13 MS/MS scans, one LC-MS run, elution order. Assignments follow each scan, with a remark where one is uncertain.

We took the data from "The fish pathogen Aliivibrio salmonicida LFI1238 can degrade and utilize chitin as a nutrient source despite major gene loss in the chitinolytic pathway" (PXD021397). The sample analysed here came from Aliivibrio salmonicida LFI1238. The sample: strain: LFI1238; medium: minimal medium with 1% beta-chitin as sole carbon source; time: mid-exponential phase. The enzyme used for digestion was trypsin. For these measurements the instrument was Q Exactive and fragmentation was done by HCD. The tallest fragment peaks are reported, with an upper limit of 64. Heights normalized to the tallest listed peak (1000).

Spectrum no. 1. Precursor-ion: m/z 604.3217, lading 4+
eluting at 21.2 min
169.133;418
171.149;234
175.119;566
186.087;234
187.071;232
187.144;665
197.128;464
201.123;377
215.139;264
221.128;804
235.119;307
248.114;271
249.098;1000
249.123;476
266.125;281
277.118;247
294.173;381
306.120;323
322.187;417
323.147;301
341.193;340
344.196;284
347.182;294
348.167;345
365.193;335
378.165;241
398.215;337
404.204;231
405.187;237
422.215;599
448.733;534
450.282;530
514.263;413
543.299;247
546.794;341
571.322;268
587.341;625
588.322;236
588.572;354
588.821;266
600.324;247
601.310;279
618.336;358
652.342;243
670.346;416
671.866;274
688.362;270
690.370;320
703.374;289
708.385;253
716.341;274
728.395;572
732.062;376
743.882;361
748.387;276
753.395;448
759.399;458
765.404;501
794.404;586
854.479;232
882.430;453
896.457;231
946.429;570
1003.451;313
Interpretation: TLKEGQAVTFEVEQ[Deamidated]GPKGPQAAK
Confidence: about even, 40%
Competing matches: TLKEGQAVTFEVEQGPKGPQ[Deamidated]AAK [less likely, 25%]
Localization is not certain.
Peak assignments under the best match:
a2: 187.144
y15 2+: 794.404
b7: 728.395
b2-H2O: 197.128
y13 2+: 670.346
y2-NH3: 201.123
y14 2+: 743.882
y6: 571.322
b2: 215.139
b12 2+: 652.342

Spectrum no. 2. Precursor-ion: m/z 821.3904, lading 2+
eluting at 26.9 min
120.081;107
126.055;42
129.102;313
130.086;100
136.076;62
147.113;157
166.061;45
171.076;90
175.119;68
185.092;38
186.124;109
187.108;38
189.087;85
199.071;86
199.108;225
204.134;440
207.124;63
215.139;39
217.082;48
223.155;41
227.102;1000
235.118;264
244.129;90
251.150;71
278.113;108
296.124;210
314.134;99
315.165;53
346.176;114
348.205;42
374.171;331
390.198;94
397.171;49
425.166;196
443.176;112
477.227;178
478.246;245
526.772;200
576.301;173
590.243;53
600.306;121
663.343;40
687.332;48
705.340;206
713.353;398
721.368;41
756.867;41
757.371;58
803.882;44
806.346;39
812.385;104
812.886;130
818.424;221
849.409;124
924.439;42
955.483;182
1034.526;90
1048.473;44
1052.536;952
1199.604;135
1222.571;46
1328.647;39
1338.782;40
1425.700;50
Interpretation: ESPEFPHLEVSGEGK
Confidence: almost certain, 99%
Peak assignments:
internal-PE: 227.102
y10: 1052.536
y2: 204.134
y13 2+: 713.353
internal-PEF: 374.171
y1-H2O: 129.102
internal-PH: 235.118
y9 2+: 478.246
internal-PE-CO: 199.108
y8: 818.424
b3-H2O: 296.124
y7: 705.340
y10 2+: 526.772
b4-H2O: 425.166
y9: 955.483
y5: 477.227
y6: 576.301
y1: 147.113
y11: 1199.604
precursor-H2O 2+ 13C: 812.886
y11 2+: 600.306
b4: 443.176
y2-H2O: 186.124
imm. F: 120.081
precursor-H2O 2+: 812.385
y1-NH3: 130.086
b3: 314.134
y4: 390.198
internal-VSG: 244.129
y10-H2O: 1034.526
b2-H2O: 199.071
a2: 189.087
internal-HL: 251.150
internal-PH-CO: 207.124
y14 2+ 13C: 757.371
b5: 590.243
y3-H2O: 315.165
y13: 1425.700
b2: 217.082
y7-H2O: 687.332
b9-H2O: 1048.473
internal-PHL: 348.205
internal-PEFPHL: 721.368
y14 2+: 756.867
internal-HL-CO: 223.155
internal-PHLEVS: 663.343
b7-H2O: 806.346
y12: 1328.647
y2-NH3: 187.108
internal-SP: 185.092

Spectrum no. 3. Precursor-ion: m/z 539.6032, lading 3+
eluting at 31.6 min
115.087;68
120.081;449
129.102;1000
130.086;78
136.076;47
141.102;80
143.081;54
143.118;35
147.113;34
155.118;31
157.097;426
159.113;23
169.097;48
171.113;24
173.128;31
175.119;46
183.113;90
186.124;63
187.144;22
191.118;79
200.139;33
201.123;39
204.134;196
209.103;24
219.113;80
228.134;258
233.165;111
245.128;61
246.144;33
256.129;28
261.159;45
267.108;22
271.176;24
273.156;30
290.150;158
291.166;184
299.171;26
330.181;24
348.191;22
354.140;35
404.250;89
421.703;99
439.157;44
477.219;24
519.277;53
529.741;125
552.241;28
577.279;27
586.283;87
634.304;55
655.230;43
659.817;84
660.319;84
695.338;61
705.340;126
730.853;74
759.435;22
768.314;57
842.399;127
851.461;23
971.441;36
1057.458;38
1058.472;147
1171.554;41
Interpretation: no reliable match

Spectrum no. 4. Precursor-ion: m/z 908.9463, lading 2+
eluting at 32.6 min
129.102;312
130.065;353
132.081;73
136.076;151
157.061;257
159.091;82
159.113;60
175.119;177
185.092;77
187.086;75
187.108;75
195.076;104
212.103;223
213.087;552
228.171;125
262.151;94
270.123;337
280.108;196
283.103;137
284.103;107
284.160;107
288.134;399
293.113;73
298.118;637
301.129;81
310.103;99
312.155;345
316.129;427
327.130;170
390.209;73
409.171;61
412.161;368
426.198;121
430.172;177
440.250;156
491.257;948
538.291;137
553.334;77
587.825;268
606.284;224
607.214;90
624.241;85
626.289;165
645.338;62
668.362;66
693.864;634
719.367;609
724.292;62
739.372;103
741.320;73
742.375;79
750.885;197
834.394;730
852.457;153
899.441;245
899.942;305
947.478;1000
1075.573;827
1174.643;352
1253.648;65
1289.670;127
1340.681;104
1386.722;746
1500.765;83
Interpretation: EWNPDVKLDLDTQSR selected as M+1
Confidence: almost certain, 99%
Peak assignments:
y8: 947.478
y4: 491.257
y9: 1075.573
y12: 1386.722
y7: 834.394
b2-H2O: 298.118
y12 2+: 693.864
y6: 719.367
internal-PD: 213.087
b2: 316.129
a2: 288.134
b3-H2O: 412.161
y10: 1174.643
internal-PDV: 312.155
precursor-H2O 2+ 13C: 899.942
y10 2+: 587.825
precursor-H2O 2+: 899.441
y5: 606.284
internal-NP: 212.103
y13 2+: 750.885
b3: 430.172
y1: 175.119
internal-NPD: 327.130
internal-PDVK: 440.250
y9 2+: 538.291
y11: 1289.670
internal-VK: 228.171
internal-NPDV: 426.198
y2: 262.151
b5-H2O: 624.241
y13: 1500.765
imm. W: 159.091
internal-WN: 301.129
y13-NH3 2+: 742.375
internal-PDVKL: 553.334
internal-PD-CO: 185.092
b6: 741.320
y3: 390.209
internal-PDVKLD: 668.362
y11 2+: 645.338
b6-NH3: 724.292

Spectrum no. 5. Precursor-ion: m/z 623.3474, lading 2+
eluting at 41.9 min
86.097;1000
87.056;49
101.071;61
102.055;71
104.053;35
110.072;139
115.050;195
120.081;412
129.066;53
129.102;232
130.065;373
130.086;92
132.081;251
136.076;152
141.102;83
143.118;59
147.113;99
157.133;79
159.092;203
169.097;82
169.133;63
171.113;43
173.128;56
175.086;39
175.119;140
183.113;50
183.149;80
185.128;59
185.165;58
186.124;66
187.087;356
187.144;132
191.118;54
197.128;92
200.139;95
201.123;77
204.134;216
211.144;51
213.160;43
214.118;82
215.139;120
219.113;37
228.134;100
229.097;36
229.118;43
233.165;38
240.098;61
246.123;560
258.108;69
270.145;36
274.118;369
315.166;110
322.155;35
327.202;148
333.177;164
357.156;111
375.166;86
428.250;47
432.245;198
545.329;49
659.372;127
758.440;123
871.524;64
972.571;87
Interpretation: SWTLVNIVE[Carbamidomethyl]K
Confidence: more likely than not, 70%
Competing matches: SWTLVNIVEK[Carbamidomethyl] [less likely, 5%]
Localization is not certain.
Peak assignments under the best match:
imm. L/I: 86.097
a2: 246.123
b2: 274.118
y1-H2O: 129.102
imm. W: 159.092
y3: 432.245
y2: 333.177
internal-LVN: 327.202
internal-TL-CO: 187.144
y5: 659.372
y6: 758.440
internal-TL: 215.139
b3-H2O: 357.156
y2-H2O: 315.166
internal-NI: 228.134
y1: 147.113
internal-NI-CO: 200.139
internal-TL-H2O: 197.128
y1-NH3: 130.086
y8: 972.571
b3: 375.166
internal-VN: 214.118
internal-VN-CO: 186.124
y7: 871.524
internal-LV-CO: 185.165
imm. N: 87.056
y4: 545.329
internal-TLVN: 428.250
internal-LV: 213.160

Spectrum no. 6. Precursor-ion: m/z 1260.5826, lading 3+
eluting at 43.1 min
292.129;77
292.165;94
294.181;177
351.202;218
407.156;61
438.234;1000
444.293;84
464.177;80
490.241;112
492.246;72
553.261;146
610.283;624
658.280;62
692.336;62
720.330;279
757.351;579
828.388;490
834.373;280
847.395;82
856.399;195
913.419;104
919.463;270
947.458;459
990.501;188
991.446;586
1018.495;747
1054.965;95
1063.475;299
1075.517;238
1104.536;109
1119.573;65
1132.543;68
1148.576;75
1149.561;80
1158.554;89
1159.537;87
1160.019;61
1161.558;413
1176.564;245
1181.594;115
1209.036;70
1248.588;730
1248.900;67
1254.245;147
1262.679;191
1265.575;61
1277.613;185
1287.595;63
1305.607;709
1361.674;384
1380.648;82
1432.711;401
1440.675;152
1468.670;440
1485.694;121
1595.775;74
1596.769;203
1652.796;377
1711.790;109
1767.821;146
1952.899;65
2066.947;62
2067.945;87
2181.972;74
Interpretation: FADRTENLAGTEYKDNGQDGYALSGIYAFGDSGFK selected as M+2
Confidence: almost certain, 99%
Peak assignments:
y4: 438.234
b9: 1018.495
y12: 1248.588
b12: 1305.607
y6: 610.283
y9: 991.446
y7: 757.351
y8: 828.388
b8: 947.458
b13: 1468.670
y11: 1161.558
y14: 1432.711
y13: 1361.674
y16: 1652.796
b19 2+: 1063.475
b7: 834.373
b6: 720.330
a8: 919.463
b11: 1176.564
b10: 1075.517
y3: 351.202
b14: 1596.769
b15 2+: 856.399
a9: 990.501
a12: 1277.613
y2: 294.181
a13: 1440.675
precursor-NH3 3+: 1254.245
y17: 1767.821
y5: 553.261
b4: 490.241
b15: 1711.790
y10: 1104.536
b16 2+: 913.419
b19-NH3 2+: 1054.965
internal-YK: 292.165
b11-H2O: 1158.554
b11-NH3: 1159.537
y20 13C: 2067.945
b15-H2O 2+: 847.395
internal-QDGY: 464.177
internal-GYA: 292.129
a11: 1148.576
y21: 2181.972
y15: 1595.775
b22 2+: 1209.036
y19: 1952.899
b12-H2O: 1287.595
y20: 2066.947
a6: 692.336
b23 2+: 1265.575
internal-DGYA: 407.156

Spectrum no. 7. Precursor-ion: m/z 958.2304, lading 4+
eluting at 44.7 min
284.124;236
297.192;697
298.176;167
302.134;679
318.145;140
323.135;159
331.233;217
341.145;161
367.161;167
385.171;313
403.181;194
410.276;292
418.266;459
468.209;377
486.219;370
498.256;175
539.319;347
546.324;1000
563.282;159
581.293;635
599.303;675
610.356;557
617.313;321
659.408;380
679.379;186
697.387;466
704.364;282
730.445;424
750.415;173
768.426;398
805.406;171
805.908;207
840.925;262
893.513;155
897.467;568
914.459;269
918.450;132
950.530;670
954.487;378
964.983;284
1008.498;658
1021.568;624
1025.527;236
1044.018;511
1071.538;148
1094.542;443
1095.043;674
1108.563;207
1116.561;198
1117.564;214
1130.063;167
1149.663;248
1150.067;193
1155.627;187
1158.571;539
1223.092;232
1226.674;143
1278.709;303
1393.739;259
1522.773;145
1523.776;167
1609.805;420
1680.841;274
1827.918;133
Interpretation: TEATTLPAKIEASAEGATASTFASEDEKAGYAIGASLAK selected as M+1
Confidence: almost certain, 99%
Peak assignments:
y6: 546.324
internal-PAK: 297.192
b3: 302.134
b6-H2O: 599.303
y22 2+ 13C: 1095.043
y10: 950.530
y20 2+: 1008.498
y11: 1021.568
internal-PAKIEA: 610.356
y24 2+: 1158.571
y21 2+: 1044.018
y4: 418.266
y22 2+: 1094.542
y8: 730.445
y16: 1609.805
y7: 659.408
b5-H2O: 486.219
internal-PAKIE: 539.319
b6: 617.313
b4-H2O: 385.171
y13: 1278.709
internal-LPAK: 410.276
y19 2+: 964.983
y17: 1680.841
y18 2+: 914.459
y17 2+: 840.925
y14: 1393.739
y12: 1149.663
b3-H2O: 284.124
y25 2+: 1223.092
y3: 331.233
y16 2+ 13C: 805.908
b4: 403.181
y24-NH3 2+: 1150.067
b11: 1155.627
y16 2+: 805.406
y15 13C: 1523.776
y23 2+: 1130.063
y9: 893.513
y33 3+: 1071.538
y15: 1522.773
y18: 1827.918

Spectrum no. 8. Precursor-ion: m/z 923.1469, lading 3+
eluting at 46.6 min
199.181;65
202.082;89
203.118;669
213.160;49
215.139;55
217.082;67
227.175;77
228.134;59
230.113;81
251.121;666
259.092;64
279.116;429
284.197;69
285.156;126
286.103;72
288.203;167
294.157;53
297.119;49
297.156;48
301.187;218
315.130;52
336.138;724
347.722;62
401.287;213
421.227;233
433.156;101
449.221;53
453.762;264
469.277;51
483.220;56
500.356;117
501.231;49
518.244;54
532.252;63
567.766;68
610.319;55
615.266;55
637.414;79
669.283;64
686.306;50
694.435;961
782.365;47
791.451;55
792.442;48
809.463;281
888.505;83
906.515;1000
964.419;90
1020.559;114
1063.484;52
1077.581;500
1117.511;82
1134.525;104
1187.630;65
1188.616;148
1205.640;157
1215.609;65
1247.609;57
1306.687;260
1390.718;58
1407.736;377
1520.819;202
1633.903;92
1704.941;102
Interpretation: FMGINSEGQVALLTTQGNPN[Deamidated]GHVILR
Confidence: almost certain, 99%
Peak assignments:
y8: 906.515
y6: 694.435
b3: 336.138
a2: 251.121
y10: 1077.581
b2: 279.116
y13: 1407.736
y7: 809.463
y8 2+: 453.762
y12: 1306.687
a4: 421.227
y3: 401.287
y14: 1520.819
y2: 288.203
y11: 1205.640
y11-NH3: 1188.616
internal-GIN: 285.156
y4: 500.356
y9: 1020.559
b11: 1134.525
y16: 1704.941
y15: 1633.903
b9: 964.419
internal-NS: 202.082
internal-TQ: 230.113
y5: 637.414
internal-LL: 227.175
internal-VAL: 284.197
internal-SE: 217.082
internal-LL-CO: 199.181
y6 2+: 347.722
internal-IN: 228.134
y13-NH3: 1390.718
b12: 1247.609
internal-LT: 215.139
internal-GHV: 294.157
b4: 449.221
internal-EGQ: 315.130
b10: 1063.484
internal-VI: 213.160
internal-EGQ-H2O: 297.119
y7-NH3: 792.442

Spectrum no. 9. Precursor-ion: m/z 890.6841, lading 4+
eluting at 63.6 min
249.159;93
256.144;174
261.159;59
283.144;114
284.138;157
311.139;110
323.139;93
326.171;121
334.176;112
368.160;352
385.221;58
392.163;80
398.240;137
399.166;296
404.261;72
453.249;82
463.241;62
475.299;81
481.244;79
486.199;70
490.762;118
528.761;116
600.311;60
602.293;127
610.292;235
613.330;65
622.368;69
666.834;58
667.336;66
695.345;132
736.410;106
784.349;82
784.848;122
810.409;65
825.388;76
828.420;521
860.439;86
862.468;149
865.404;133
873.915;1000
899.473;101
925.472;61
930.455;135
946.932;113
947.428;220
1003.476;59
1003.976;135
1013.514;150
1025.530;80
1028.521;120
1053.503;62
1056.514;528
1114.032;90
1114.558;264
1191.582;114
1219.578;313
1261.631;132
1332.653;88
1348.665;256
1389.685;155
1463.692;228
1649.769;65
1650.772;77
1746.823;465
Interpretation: SQLDRIDPMYLGYFIPWDSFTNYNFATKR selected as M+1
Confidence: almost certain, 99%
Peak assignments:
y14 2+: 873.915
b9: 1056.514
b7: 828.420
y14: 1746.823
internal-GYF: 368.160
b10: 1219.578
internal-PWD: 399.166
y9: 1114.558
y11: 1348.665
b10 2+: 610.292
y12: 1463.692
internal-PW-CO: 256.144
internal-PW: 284.138
b12: 1389.685
y8: 1013.514
y15 2+: 930.455
y14-NH3 2+: 865.404
y10: 1261.631
b12 2+: 695.345
internal-IDP: 326.171
a9: 1028.521
b9 2+: 528.761
a10: 1191.582
internal-YF-CO: 283.144
internal-YLG: 334.176
internal-YF: 311.139
y6: 736.410
y7: 899.473
y18 2+: 1114.032
b11: 1332.653
y4: 475.299
internal-PMY: 392.163
internal-LGYF: 481.244
y13 13C: 1650.772
y13 2+: 825.388
y3: 404.261
internal-PWDS: 486.199
y5: 622.368
b11 2+ 13C: 667.336
b7-H2O: 810.409
y13: 1649.769
b8 2+: 463.241
b8: 925.472
b5: 600.311
internal-FI: 261.159
b11 2+: 666.834
internal-LDR: 385.221

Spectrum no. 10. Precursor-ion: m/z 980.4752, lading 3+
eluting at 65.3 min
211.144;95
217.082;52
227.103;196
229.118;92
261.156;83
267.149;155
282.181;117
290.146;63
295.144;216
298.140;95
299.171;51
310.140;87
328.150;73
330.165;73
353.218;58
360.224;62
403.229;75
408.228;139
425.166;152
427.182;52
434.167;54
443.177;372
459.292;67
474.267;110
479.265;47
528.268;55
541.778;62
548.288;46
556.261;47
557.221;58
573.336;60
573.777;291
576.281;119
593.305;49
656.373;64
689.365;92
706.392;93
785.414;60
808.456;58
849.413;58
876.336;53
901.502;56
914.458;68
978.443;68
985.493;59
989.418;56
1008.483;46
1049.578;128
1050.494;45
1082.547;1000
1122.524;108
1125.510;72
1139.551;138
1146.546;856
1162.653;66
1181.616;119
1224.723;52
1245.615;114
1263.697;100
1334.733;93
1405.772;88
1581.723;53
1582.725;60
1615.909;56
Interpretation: FFLANLN[Deamidated]GFNPETDIVPAEEM[Oxidation]VALDR
Confidence: highly likely, 90%
Peak assignments:
y10-CH4SO: 1082.547
y10: 1146.546
internal-PETD: 443.177
y10 2+: 573.777
b2: 295.144
a2: 267.149
b3: 408.228
b10: 1139.551
b5-NH3: 576.281
y11-CH4SO: 1181.616
y11: 1245.615
y4: 474.267
b10-NH3: 1122.524
internal-PAE: 298.140
b6: 706.392
b6-NH3: 689.365
internal-PET-H2O: 310.140
y3: 403.229
internal-PET: 328.150
internal-TDI: 330.165
y8-CH4SO: 914.458
y6-CH4SO: 656.373
y2: 290.146
y10-CH4SO 2+: 541.778
y5: 573.336
y7-CH4SO: 785.414
b14 13C: 1582.725
y9-CH4SO: 985.493
y7: 849.413
internal-N[Deamidated]GFN: 434.167
b14: 1581.723
internal-PAEE: 427.182
internal-LAN: 299.171
b5: 593.305
internal-PETDI: 556.261
b4: 479.265
b9-NH3: 1008.483

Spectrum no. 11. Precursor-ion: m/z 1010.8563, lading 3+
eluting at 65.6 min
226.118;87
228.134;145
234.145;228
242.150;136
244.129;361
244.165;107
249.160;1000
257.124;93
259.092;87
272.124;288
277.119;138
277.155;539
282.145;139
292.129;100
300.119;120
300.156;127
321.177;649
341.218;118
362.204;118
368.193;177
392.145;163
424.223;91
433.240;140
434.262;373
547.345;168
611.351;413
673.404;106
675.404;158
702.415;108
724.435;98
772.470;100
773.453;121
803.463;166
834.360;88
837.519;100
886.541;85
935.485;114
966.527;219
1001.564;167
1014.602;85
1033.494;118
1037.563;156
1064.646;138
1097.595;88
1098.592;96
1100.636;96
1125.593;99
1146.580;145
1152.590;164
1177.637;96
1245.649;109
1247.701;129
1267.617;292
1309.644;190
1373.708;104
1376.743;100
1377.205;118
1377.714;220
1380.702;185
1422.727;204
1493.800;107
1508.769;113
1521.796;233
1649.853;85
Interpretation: YLFEDLSVRGELVQLDDAYQQIISSK selected as M+1
Confidence: almost certain, 99%
Peak assignments:
a2: 249.160
y3: 321.177
b2: 277.155
y4: 434.262
y11: 1267.617
b13: 1521.796
y2: 234.145
y24 2+ 13C: 1377.714
y8: 966.527
b12: 1422.727
b11: 1309.644
y12: 1380.702
y5: 547.345
y7: 803.463
y10: 1152.590
internal-FED: 392.145
y6: 675.404
y9: 1037.563
internal-VQ: 228.134
internal-GEL-H2O: 282.145
internal-FE: 277.119
internal-QL: 242.150
internal-GEL: 300.156
internal-LVQ: 341.218
y24 2+: 1377.205
y13: 1508.769
a13: 1493.800
internal-YQ: 292.129
internal-QQ: 257.124
b3: 424.223
b14: 1649.853

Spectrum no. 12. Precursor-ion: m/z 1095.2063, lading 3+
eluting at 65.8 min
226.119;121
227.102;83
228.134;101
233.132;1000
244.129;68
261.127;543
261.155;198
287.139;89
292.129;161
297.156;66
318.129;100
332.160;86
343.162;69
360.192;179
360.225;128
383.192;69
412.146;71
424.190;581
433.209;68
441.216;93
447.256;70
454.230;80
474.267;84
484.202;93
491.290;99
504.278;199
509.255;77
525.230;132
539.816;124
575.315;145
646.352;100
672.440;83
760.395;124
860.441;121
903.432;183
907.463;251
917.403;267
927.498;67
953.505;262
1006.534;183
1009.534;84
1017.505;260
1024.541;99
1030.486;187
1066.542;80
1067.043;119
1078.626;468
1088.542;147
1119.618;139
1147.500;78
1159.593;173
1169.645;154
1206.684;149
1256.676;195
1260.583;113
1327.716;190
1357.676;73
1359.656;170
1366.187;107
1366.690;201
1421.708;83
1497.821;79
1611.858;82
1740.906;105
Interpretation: M[Oxidation]IYQGENLSVDYIENGIAHLVFNAAGSVNK selected as M+1
Confidence: more likely than not, 65%
Competing matches: M[Oxidation]IYQGEN[Deamidated]LSVDYIENGIAHLVFNAAGSVNK [less likely, 25%]; M[Oxidation]IYQ[Deamidated]GENLSVDYIENGIAHLVFNAAGSVNK [less likely, 10%]
Deamidation and a 13C precursor both add about 1 Da.
Peak assignments under the best match:
a2: 233.132
b3: 424.190
b2: 261.127
y9: 907.463
y26 2+ 13C: 1366.690
y5: 504.278
y2: 261.155
y12: 1256.676
y13: 1327.716
y10: 1006.534
b3-CH4SO: 360.192
y22 2+: 1159.593
internal-YQ: 292.129
y6: 575.315
y11: 1119.618
y3: 360.225
y8: 760.395
y20 2+ 13C: 1067.043
y26 2+: 1366.187
y17: 1740.906
internal-NL: 228.134
y7: 646.352
y27-NH3 2+: 1421.708
y16: 1611.858
y20 2+: 1066.542
y15: 1497.821
y26-NH3 2+: 1357.676
y4: 447.256
y2-NH3: 244.129
y18 2+: 927.498

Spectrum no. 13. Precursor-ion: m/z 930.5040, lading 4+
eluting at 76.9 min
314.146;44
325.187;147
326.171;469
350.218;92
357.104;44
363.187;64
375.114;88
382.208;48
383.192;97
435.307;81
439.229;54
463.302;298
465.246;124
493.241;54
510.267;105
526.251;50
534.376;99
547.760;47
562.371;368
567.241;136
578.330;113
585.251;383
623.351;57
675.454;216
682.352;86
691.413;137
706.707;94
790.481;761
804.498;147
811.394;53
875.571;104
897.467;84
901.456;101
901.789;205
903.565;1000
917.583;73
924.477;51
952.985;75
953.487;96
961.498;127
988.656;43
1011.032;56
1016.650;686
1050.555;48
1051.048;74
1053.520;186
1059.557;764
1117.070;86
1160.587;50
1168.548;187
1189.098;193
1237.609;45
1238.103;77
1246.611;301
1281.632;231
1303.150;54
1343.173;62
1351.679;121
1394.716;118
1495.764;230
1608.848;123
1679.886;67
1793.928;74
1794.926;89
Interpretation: VLLHVIDILPIDGSDPVQNALTIIDELERYSEK selected as M+1
Confidence: almost certain, 99%
Peak assignments:
b8: 903.565
y18 2+: 1059.557
b7: 790.481
b9: 1016.650
internal-PID: 326.171
internal-PIDGSD: 585.251
b5: 562.371
y22 2+: 1246.611
b4: 463.302
y10: 1281.632
y12: 1495.764
b6: 675.454
y24 3+ 13C: 901.789
y21 2+: 1189.098
y9: 1168.548
y8: 1053.520
internal-PVQ: 325.187
y16 2+: 961.498
internal-HVID: 465.246
y13: 1608.848
y24 2+: 1351.679
y11: 1394.716
internal-PVQNA: 510.267
a8: 875.571
y24 3+: 901.456
a5: 534.376
internal-PIDG: 383.192
y16-NH3 2+ 13C: 953.487
y18 3+: 706.707
internal-LHV: 350.218
y15 13C: 1794.926
internal-DGSD: 375.114
y5: 682.352
y19 2+: 1117.070
y15 2+: 897.467
a4: 435.307
y22-NH3 2+: 1238.103
y16-NH3 2+: 952.985
y18-NH3 2+: 1051.048
y15: 1793.928
y14: 1679.886
y3: 363.187
y24-NH3 2+: 1343.173
internal-PVQNAL: 623.351
y17 2+: 1011.032
y23 2+: 1303.150
internal-PVQN: 439.229
y6: 811.394
y7: 924.477
y4: 526.251
y20 2+: 1160.587
y18-H2O 2+: 1050.555
y22-H2O 2+: 1237.609
internal-QNA: 314.146
a9: 988.656